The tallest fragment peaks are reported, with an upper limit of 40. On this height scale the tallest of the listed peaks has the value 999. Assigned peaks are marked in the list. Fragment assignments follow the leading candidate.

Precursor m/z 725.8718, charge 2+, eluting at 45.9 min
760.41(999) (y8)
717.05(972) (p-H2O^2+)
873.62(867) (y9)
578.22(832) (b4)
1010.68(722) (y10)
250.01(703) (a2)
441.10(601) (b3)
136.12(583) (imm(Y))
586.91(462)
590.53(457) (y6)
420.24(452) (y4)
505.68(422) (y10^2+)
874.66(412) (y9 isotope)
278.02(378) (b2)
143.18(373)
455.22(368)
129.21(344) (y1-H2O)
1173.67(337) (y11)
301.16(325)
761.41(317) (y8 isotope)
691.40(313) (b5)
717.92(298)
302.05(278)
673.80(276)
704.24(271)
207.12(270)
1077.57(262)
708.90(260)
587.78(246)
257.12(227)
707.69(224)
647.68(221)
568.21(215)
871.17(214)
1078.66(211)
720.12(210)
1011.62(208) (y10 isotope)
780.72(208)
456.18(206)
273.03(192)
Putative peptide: NYYHIGIAVGTDK, 0.99
Modified residues: none; Chemical formula: C66H99N17O20; Calculated monoisotopic mass: 1449.7252 Da; Bond coverage: 6 of 12; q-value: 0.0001; Residues the ladder does not order: N1-Y2, G6-I7, A8-V9, G10-K13

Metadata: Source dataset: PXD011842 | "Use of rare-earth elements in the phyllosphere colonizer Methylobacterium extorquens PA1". The sample analysed here came from Methylorubrum extorquens PA1. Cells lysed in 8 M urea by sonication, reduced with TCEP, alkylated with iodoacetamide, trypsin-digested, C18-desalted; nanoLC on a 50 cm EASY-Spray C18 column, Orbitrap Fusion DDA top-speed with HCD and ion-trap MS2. The sample: strain: PA1; material: bacterial cells; setting: in planta (Arabidopsis thaliana phyllosphere). Peptides were produced with trypsin as the protease. Note that the data were acquired on Orbitrap Fusion with HCD fragmentation. The fragment scans are low resolution (about ±0.5 m/z).